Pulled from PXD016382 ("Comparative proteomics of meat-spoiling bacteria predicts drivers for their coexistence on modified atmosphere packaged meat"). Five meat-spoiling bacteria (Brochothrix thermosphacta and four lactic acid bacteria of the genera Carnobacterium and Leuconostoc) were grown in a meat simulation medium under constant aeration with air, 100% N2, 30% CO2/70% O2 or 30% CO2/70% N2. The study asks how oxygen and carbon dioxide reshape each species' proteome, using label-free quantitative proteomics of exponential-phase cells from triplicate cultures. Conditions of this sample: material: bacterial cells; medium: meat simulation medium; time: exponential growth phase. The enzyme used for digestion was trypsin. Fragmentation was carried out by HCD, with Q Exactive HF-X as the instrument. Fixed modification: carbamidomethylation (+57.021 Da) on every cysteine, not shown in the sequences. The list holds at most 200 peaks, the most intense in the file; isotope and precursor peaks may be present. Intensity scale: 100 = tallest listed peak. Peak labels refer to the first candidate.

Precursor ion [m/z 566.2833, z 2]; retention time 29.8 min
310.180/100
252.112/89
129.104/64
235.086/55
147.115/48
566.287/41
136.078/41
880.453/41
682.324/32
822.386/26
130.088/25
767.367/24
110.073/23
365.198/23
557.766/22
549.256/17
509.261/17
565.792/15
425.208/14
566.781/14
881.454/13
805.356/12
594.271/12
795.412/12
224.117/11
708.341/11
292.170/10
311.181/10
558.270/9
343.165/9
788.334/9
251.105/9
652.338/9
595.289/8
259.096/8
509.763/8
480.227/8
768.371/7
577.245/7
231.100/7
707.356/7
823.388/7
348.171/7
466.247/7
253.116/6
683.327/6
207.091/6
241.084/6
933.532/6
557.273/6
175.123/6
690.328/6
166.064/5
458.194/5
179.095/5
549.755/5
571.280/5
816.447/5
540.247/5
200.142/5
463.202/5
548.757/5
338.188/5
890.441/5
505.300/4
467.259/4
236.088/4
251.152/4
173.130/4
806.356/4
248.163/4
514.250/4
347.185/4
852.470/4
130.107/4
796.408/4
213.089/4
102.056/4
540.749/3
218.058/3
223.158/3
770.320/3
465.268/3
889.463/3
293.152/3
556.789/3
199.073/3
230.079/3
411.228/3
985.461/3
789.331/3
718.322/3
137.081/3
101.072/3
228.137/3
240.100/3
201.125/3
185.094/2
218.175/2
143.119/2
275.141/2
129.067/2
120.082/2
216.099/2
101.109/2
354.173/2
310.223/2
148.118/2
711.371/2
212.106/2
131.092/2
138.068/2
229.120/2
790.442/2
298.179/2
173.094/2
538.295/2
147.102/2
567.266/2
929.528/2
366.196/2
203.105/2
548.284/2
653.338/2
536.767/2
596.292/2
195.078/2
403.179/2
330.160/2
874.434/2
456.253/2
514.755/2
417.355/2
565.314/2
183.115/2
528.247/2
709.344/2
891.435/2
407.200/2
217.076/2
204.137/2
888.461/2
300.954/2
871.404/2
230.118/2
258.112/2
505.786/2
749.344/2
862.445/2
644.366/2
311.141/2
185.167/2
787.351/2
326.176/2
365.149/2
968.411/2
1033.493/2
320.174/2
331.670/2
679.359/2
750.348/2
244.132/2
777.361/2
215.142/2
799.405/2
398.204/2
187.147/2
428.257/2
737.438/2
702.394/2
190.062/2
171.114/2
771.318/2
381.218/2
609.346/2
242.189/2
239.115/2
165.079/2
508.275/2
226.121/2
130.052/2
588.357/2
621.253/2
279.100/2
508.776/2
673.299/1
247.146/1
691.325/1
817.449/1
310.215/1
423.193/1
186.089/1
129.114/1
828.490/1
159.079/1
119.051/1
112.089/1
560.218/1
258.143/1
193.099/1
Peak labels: 147.115 [y1 +K]; 310.180 [y2 +Y]; 425.208 [y3 +D]; 538.295 [y4 +I]; 652.338 [y5 +N]; 767.367 [y6 +D]; 880.453 [y7 +I]; 509.261 [y8^2+ +H]; 252.112 [b2 +NH]; 365.198 [b3 +I]; 480.227 [b4 +D]; 594.271 [b5 +N]; 707.356 [b6 +I]; 822.386 [b7 +D]; 129.104 [y1-H2O]; 130.088 [y1-NH3]; 292.170 [y2-H2O]; 293.152 [y2-NH3]; 407.200 [y3-H2O]; 862.445 [y7-H2O]; 235.086 [b2-NH3]; 347.185 [b3-H2O]; 348.171 [b3-NH3]; 463.202 [b4-NH3]; 577.245 [b5-NH3]; 690.328 [b6-NH3]; 805.356 [b7-NH3]; 403.179 [b7-NH3^2+]; 224.117 [a2]; 679.359 [a6]; 557.273 [prec-H2O^2+]; 557.766 [prec-NH3^2+]; 566.287 [prec^2+]; 200.142 [int. NI-CO]; 201.125 [int. ID-CO]; 223.158 [int. HI-CO]; 228.137 [int. NI]; 229.120 [int. ID]; 230.079 [int. DN]; 251.105 [int. DY-CO]; 251.152 [int. HI]; 279.100 [int. DY]; 343.165 [int. IDN]; 456.253 [int. IDNI]; 458.194 [int. DNID]; 101.109 [immonium K]; 110.073 [immonium H]; 136.078 [immonium Y]; 131.092 [y1-NH3 13C]; 137.081 [immonium Y 13C]; 148.118 [y1 13C]; 236.088 [b2-NH3 13C]; 253.116 [b2 13C]; 509.763 [y8^2+ 13C]; 558.270 [prec-NH3^2+ 13C]; 653.338 [y5 13C]; 691.325 [b6-NH3 13C]; 768.371 [y6 13C]; 806.356 [b7-NH3 13C]; 823.388 [b7 13C]; 881.454 [y7 13C]
Assignment: NHIDNIDYK (confident)
Molecular formula: C49H74N14O17 | Calculated mass: 1130.5356 Da | Precursor mass error: +14.5 ppm | Explained intensity: 66% | Bond coverage: 8 of 8 | Species: Carnobacterium maltaromaticum | Precursor neutral mass: 1130.552 Da | Termini: one end was not made by the enzyme | Stretches of unproven order: none